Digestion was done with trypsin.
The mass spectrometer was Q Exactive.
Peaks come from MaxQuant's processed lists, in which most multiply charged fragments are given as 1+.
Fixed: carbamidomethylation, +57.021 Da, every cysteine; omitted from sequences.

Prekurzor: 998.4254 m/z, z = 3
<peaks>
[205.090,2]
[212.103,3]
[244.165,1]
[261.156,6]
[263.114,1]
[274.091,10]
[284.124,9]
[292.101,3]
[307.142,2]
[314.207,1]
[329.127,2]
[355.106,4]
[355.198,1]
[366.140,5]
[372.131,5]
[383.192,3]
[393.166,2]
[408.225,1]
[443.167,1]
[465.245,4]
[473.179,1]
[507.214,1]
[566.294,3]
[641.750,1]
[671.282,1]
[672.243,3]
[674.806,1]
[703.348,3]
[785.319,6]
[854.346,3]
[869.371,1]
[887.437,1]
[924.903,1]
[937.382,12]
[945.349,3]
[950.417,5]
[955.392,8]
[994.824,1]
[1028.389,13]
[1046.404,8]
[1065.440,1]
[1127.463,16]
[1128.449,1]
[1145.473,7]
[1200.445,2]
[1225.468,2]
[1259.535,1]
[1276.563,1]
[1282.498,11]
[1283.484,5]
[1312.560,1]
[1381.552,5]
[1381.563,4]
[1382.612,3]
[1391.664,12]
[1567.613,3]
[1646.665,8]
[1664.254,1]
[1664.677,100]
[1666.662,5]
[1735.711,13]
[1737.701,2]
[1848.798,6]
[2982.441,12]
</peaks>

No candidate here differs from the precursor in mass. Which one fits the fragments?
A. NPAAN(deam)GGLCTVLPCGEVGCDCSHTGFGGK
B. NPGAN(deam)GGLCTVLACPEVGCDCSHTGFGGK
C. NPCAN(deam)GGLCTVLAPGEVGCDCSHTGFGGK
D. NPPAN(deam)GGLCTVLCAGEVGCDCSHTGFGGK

C, sequence NPCAN(deam)GGLCTVLAPGEVGCDCSHTGFGGK.

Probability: 90%
Marked peaks:
ion	m/z
y16	1664.677
b11-H2O	1127.463
y17	1735.711
b10-H2O	1028.389
y12	1282.498
int PGE	284.124
b10	1046.404
y16-H2O	1646.665
b11	1145.473
y3	261.156
b8	785.319
y18	1848.798
y9	950.417
b3	372.131
y13	1381.563
b3-NH3	355.106
y5	465.245
b2	212.103
b9	945.349
y15	1567.613
b7	672.243
y6	566.294
int PGEV	383.192
y7	703.348
y11	1225.468
int PCA	329.127
b13-NH3	1312.560
y10	1065.440
y12++	641.750
b4	443.167
b11-NH3	1128.449
y4	408.225
y18++	924.903
int TVL	314.207